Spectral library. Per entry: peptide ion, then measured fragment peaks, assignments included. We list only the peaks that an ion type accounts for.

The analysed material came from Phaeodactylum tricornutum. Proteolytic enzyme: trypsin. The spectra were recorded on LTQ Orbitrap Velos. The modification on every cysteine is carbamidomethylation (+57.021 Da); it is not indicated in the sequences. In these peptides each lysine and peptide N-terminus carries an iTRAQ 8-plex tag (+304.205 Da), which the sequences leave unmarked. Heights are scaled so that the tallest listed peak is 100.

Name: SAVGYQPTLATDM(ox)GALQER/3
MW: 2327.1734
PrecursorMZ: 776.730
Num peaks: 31
136.076 25 imm Y
171.112 6 int AV
175.119 8 y1+
181.097 13 int PT-H2O
199.107 9 int PT
304.162 9 y2+
305.211 7 intact tag
349.153 6 int GYQ
432.220 14 y3+
518.736 9 y9++
545.301 10 y4+
554.262 6 y10++
562.347 22 b3+
610.795 8 y11++
619.368 29 b4+
673.361 16 y6+
700.844 15 y13-H2O++
709.851 58 y13++
770.729 44 prec-H2O+++
782.439 28 b5+
820.403 12 y7+
910.490 100 b6+
935.427 26 y8+
1036.473 41 y9+
1107.508 51 y10+
1220.593 14 y11+
1221.667 9 b9+
1292.717 8 b10+
1321.639 6 y12+
1400.672 7 y13-H2O+
1418.695 38 y13+
Match confidence: secure